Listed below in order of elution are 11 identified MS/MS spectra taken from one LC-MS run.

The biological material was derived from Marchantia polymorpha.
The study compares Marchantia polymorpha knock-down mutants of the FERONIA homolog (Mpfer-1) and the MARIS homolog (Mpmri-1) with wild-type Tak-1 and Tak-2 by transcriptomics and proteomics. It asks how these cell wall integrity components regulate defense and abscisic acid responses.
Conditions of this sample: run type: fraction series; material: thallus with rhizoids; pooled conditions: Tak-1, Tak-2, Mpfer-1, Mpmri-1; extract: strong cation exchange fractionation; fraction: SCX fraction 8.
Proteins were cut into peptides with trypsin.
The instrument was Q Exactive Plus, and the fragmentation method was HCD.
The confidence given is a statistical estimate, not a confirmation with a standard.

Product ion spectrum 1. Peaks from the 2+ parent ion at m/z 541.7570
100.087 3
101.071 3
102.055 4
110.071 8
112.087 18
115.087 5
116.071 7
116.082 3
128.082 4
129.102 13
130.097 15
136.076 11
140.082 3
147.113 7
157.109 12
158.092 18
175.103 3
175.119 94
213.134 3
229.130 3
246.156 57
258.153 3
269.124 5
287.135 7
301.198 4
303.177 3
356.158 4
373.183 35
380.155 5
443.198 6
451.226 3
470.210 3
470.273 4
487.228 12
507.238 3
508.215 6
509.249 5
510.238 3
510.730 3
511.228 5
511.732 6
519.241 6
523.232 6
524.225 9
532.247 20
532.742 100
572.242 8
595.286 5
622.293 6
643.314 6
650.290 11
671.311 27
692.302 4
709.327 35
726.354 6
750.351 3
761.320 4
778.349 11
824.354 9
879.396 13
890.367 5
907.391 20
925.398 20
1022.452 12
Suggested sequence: RTDNYQER as its M+1 isotope, 99%
Modified residues: none
Matched intensity: 63%
Fragment annotation: {"101.07": "immonium Q", "102.06": "immonium E", "112.09": "immonium R-17", "136.08": "immonium Y", "157.11": "y1-18", "158.09": "y1-17", "175.12": "y1", "258.15": "b2", "287.14": "y2-17", "356.16": "b3-17", "373.18": "b3", "487.23": "b4", "532.25": "precursor-18^2", "532.74": "precursor-17^2", "595.29": "y4", "622.29": "a5", "650.29": "b5", "692.30": "y5-17", "709.33": "y5", "750.35": "a6", "761.32": "b6-17", "778.35": "b6", "824.35": "y6", "879.40": "a7", "890.37": "b7-17", "907.39": "b7", "925.40": "y7"}

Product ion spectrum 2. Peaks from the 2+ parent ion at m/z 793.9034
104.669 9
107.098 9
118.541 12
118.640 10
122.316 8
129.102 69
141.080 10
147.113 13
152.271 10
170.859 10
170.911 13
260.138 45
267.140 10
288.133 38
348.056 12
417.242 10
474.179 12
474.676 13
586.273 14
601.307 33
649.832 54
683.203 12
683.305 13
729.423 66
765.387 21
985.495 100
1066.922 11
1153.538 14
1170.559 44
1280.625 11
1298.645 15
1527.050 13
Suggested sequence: TWKGQPENVEAAQK as its M+1 isotope, 90%
Modified residues: none
Matched intensity: 59%
Fragment annotation: {"129.10": "y1-18", "147.11": "y1", "260.14": "a2", "288.13": "b2", "417.24": "y4", "601.31": "b5", "649.83": "y12^2", "985.50": "y9", "1153.54": "y11-17", "1170.56": "y11", "1298.65": "y12"}

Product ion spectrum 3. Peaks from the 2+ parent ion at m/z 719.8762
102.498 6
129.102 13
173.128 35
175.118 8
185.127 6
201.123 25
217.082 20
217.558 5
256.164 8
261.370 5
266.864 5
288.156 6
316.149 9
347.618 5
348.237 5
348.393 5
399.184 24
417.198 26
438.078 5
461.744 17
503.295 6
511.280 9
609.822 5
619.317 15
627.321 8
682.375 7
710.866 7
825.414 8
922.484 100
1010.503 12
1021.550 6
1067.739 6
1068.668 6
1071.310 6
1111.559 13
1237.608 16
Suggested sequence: TVSEVPNHASLQR as its M+1 isotope, 99%
Modified residues: none
Matched intensity: 67%
Fragment annotation: {"173.13": "a2", "175.12": "y1", "201.12": "b2", "217.08": "SE internal", "288.16": "b3", "316.15": "VSE internal", "399.18": "b4-18", "417.20": "b4", "461.74": "y8^2", "503.30": "y4", "511.28": "y9^2", "619.32": "y11^2", "710.87": "precursor-17^2", "922.48": "y8", "1021.55": "y9"}

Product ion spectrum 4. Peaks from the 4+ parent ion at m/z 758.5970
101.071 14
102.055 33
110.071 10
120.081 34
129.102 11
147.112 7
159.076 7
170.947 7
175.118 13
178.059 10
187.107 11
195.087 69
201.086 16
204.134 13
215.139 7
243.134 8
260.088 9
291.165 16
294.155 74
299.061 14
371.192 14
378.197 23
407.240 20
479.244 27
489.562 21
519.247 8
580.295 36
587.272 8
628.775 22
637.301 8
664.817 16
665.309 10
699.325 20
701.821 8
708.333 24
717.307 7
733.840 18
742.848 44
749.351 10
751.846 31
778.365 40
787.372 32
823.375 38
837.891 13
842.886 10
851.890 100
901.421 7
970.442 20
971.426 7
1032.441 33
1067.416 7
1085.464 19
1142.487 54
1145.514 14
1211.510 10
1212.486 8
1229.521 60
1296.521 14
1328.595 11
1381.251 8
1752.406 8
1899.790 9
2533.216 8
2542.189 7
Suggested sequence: GHVLGGSSPGHADVGSSAEVSGDFNETTSSGK as its M+1 isotope, 99%
Modified residues: none
Matched intensity: 74%
Fragment annotation: {"102.06": "immonium E", "110.07": "immonium H", "120.08": "immonium F", "129.10": "y1-18", "147.11": "y1", "159.08": "SA internal", "187.11": "y2-17", "195.09": "b2", "201.09": "AE internal", "204.13": "y2", "260.09": "SGD internal", "291.17": "y3", "294.16": "b3", "378.20": "y4", "407.24": "b4", "479.24": "y5", "580.30": "y6", "664.82": "b15^2", "699.33": "b16-18^2", "708.33": "b16^2", "742.85": "b17-18^2", "751.85": "b17^2", "778.37": "b18-18^2", "787.37": "b18^2", "823.38": "y8", "842.89": "b19-18^2", "851.89": "b19^2", "901.42": "b20^2", "970.44": "y9", "1085.46": "y10", "1142.49": "y11", "1211.51": "y12-18", "1212.49": "y12-17", "1229.52": "y12", "1328.60": "y13"}

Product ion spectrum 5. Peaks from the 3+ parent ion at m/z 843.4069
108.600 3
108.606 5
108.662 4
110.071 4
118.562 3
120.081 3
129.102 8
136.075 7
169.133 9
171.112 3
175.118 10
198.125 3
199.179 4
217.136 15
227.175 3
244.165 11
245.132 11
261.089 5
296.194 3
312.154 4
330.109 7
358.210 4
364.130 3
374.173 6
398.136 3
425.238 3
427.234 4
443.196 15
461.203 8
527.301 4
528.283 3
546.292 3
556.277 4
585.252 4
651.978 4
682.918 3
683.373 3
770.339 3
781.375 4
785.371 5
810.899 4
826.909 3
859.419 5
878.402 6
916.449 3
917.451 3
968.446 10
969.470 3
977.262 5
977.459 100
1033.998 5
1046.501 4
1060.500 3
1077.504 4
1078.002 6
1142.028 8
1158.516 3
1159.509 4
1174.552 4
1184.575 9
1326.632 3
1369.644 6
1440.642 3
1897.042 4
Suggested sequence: IMESIPTGEEAGGAGGTSSYESLKR as its M+1 isotope, 90%
Modified residues: none
Matched intensity: 58%
Fragment annotation: {"136.08": "immonium Y", "175.12": "y1", "217.14": "a2", "245.13": "b2", "261.09": "ME internal", "374.17": "b3", "443.20": "b4-18", "461.20": "b4", "556.28": "b5-18", "785.37": "y16^2", "878.40": "y18^2", "968.45": "y20-18^2", "977.46": "y20^2", "1034.00": "y21^2", "1077.50": "y22^2", "1078.00": "y22^2 isotope", "1142.03": "y23^2", "1158.52": "b11", "1184.58": "y11", "1369.64": "y14"}

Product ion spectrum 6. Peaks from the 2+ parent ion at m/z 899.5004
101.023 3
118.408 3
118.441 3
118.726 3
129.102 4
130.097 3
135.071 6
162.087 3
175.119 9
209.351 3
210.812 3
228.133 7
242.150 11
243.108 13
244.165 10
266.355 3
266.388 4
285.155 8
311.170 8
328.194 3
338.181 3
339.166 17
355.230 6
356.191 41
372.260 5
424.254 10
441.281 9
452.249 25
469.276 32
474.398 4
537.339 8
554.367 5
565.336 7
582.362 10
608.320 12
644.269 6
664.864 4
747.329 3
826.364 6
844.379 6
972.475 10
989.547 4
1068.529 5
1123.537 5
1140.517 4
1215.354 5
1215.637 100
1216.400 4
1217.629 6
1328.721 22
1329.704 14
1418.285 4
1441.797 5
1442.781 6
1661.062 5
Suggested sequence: LNGAIIPESC(cam)GITVKPK as its M+1 isotope, 95%
Modified residues: carbamidomethylation on C10
Matched intensity: 70%
Fragment annotation: {"129.10": "y1-18", "228.13": "b2", "242.15": "GAI internal", "243.11": "NGA internal", "244.17": "y2", "285.16": "b3", "338.18": "b4-18", "339.17": "b4-17", "355.23": "y3-17", "356.19": "b4", "372.26": "y3", "441.28": "a5", "452.25": "b5-17", "469.28": "b5", "554.37": "y5-18", "565.34": "b6-17", "582.36": "b6", "608.32": "y11^2", "644.27": "PESC(cam)GI internal", "664.86": "y12^2", "989.55": "y9", "1215.64": "y11", "1328.72": "y12", "1441.80": "y13"}

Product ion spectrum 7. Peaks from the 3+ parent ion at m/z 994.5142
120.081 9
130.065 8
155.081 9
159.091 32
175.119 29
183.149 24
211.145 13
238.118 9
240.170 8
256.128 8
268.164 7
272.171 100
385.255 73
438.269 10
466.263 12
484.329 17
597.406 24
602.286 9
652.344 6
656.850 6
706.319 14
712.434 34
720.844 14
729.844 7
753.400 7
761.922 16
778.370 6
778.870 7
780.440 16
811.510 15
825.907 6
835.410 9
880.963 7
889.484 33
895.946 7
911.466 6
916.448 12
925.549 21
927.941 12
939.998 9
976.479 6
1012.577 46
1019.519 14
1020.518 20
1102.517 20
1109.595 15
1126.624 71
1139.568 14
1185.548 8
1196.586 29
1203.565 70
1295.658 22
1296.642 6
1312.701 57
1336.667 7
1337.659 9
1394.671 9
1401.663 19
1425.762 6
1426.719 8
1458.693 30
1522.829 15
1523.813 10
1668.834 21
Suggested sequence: DSTM(ox)VRPLGETPTGPIWNSNVDLVIPR as its M+1 isotope, 99%
Modified residues: oxidation on M4
Matched intensity: 85%
Fragment annotation: {"155.08": "GP internal", "159.09": "immonium W", "175.12": "y1", "183.15": "PL-28 internal", "211.15": "PL internal", "238.12": "PTG-18 internal", "256.13": "PTG internal", "268.16": "PLG internal", "272.17": "y2", "385.26": "y3", "466.26": "PTGPI internal", "484.33": "y4", "597.41": "y5", "602.29": "b11^2", "652.34": "PTGPIW internal", "656.85": "y11^2", "706.32": "b6", "712.43": "y6", "720.84": "b14-18^2", "729.84": "b14^2", "753.40": "y13-17^2", "761.92": "y13^2", "778.37": "b15^2", "778.87": "b15^2 isotope", "811.51": "y7", "825.91": "b16-18^2", "880.96": "y16-17^2", "889.48": "y16^2", "916.45": "b8", "925.55": "y8", "927.94": "b17^2", "940.00": "y17^2", "976.48": "b18-17^2", "1012.58": "y9", "1102.52": "b10", "1109.60": "y10-17", "1126.62": "y10", "1139.57": "b11-64", "1185.55": "b11-18", "1203.57": "b11", "1295.66": "y11-17", "1312.70": "y11", "1337.66": "b13-64", "1401.66": "b13", "1425.76": "y12", "1458.69": "b14", "1522.83": "y13", "1668.83": "b16"}

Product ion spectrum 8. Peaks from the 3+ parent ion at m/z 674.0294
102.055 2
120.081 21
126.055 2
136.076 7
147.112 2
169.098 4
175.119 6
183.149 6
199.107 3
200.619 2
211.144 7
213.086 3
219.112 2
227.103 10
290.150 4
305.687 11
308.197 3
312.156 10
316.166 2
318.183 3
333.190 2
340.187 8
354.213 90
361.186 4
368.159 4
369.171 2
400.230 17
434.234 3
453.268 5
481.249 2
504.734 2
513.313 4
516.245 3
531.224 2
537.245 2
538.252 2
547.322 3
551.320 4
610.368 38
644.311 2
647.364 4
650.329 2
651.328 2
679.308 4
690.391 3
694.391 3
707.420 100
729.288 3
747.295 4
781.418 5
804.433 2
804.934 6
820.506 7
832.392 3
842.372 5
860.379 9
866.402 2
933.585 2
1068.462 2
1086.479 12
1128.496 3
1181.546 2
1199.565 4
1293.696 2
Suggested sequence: IGFYYSEPEILPPLPAGR as its M+1 isotope, 90%
Modified residues: none
Matched intensity: 81%
Fragment annotation: {"102.06": "immonium E", "120.08": "immonium F", "136.08": "immonium Y", "169.10": "PA internal", "175.12": "y1", "183.15": "LP-28 internal", "199.11": "EP-28 internal", "200.62": "y4^2", "211.14": "LP internal", "227.10": "EP internal", "305.69": "y6^2", "308.20": "LPP internal", "318.18": "b3", "340.19": "PEI internal", "354.21": "y7^2", "368.16": "GFY internal", "400.23": "y4", "453.27": "PEIL internal", "481.25": "b4", "513.31": "y5", "531.22": "GFYY internal", "610.37": "y6", "644.31": "b5", "690.39": "y7-17", "707.42": "y7", "820.51": "y8", "832.39": "a7", "842.37": "b7-18", "860.38": "b7", "933.59": "y9", "1068.46": "b9-18", "1086.48": "b9", "1181.55": "b10-18", "1199.57": "b10"}

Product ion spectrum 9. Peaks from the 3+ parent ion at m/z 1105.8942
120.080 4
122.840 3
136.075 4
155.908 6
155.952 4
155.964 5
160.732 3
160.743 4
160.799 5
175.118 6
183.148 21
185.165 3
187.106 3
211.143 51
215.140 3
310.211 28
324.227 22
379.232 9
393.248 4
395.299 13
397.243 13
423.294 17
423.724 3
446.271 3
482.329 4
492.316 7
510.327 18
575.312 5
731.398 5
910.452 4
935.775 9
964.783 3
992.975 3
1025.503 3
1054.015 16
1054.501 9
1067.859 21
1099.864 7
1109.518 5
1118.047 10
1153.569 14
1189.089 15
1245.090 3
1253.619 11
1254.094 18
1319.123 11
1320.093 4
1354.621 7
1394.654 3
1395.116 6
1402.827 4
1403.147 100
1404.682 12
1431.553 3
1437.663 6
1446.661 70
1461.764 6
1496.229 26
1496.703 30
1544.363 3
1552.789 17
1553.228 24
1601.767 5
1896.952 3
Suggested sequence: IPLVSPAMEAAQGTENEDLLFLERDEITGR as its M+1 isotope, 99%
Modified residues: none
Matched intensity: 73%
Fragment annotation: {"120.08": "immonium F", "175.12": "y1", "183.15": "a2", "187.11": "VS internal", "211.14": "b2", "215.14": "IT internal", "310.21": "PLV internal", "324.23": "b3", "395.30": "a4", "397.24": "PLVS internal", "423.29": "b4", "423.72": "y7^2", "446.27": "y4", "482.33": "a5", "492.32": "b5-18", "510.33": "b5", "575.31": "y5", "731.40": "y12^2", "910.45": "y15^2", "1025.50": "y17^2", "1054.02": "y18^2", "1067.86": "y29^3", "1099.86": "precursor-17^3", "1109.52": "y19-17^2", "1118.05": "y19^2", "1153.57": "y20^2", "1189.09": "y21^2", "1245.09": "y22-17^2", "1253.62": "y22^2", "1319.12": "y23^2", "1354.62": "y24^2", "1394.65": "y25-17^2", "1403.15": "y25^2", "1437.66": "y26-18^2", "1446.66": "y26^2", "1496.23": "y27^2"}

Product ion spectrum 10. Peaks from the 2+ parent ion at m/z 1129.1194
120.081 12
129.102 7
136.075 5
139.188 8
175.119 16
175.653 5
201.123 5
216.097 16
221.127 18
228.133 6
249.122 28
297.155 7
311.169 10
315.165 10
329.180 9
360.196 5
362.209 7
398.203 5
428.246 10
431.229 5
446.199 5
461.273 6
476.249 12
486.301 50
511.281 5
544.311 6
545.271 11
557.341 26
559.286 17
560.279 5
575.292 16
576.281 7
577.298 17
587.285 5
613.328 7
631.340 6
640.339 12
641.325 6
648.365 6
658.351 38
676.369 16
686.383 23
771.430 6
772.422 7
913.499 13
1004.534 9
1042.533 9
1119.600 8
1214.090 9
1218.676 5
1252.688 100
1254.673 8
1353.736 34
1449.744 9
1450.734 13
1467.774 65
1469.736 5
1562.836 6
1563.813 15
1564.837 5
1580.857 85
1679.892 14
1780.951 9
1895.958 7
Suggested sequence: TFINTVINTPLENIEAPLTR as its M+1 isotope, 99%
Modified residues: none
Matched intensity: 80%
Fragment annotation: {"120.08": "immonium F", "175.12": "y1", "201.12": "TV internal", "216.10": "NT internal", "221.13": "a2", "228.13": "IN internal", "249.12": "b2", "297.16": "NTV-18 internal", "311.17": "INT-18 internal", "315.17": "NTV internal", "329.18": "INT internal", "362.21": "b3", "428.25": "INTV internal", "476.25": "b4", "486.30": "y4", "557.34": "y5", "559.29": "b5-18", "560.28": "b5-17", "577.30": "b5", "648.37": "a6", "658.35": "b6-18", "676.37": "b6", "686.38": "y6", "771.43": "b7-18", "772.42": "b7-17", "913.50": "y8", "1004.53": "b9", "1042.53": "y9", "1119.60": "precursor-18^2", "1252.69": "y11", "1353.74": "y12", "1449.74": "y13-18", "1450.73": "y13-17", "1467.77": "y13", "1562.84": "y14-18", "1563.81": "y14-17", "1580.86": "y14", "1780.95": "y16"}

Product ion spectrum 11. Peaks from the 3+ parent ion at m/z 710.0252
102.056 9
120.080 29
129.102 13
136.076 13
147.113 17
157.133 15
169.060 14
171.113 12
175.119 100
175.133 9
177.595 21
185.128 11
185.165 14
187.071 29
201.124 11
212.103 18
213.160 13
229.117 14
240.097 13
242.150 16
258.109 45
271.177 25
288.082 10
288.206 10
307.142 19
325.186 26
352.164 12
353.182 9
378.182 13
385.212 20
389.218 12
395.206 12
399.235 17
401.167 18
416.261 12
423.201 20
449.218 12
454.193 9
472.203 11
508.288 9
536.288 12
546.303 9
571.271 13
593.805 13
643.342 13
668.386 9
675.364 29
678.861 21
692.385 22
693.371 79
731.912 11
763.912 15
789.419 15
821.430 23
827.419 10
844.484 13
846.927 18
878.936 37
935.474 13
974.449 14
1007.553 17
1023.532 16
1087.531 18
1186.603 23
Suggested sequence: EGALDDGLAVVLM(ox)HLQAAC(cam)K as its M+1 isotope, 99%
Modified residues: oxidation on M13 and carbamidomethylation on C19
Matched intensity: 38%
Fragment annotation: {"102.06": "a1", "129.10": "y1-18", "147.11": "y1", "169.06": "b2-18", "187.07": "b2", "240.10": "b3-18", "242.15": "GAL internal", "258.11": "b3", "288.08": "DDG internal", "307.14": "y2", "353.18": "b4-18", "378.18": "y3", "401.17": "LDDG internal", "449.22": "y4", "593.81": "y10^2", "643.34": "y11^2", "678.86": "y12^2", "731.91": "y14-64^2", "763.91": "y14^2", "821.43": "y15^2", "827.42": "y7", "878.94": "y16^2", "935.47": "y17^2", "974.45": "y8", "1087.53": "y9", "1186.60": "y10"}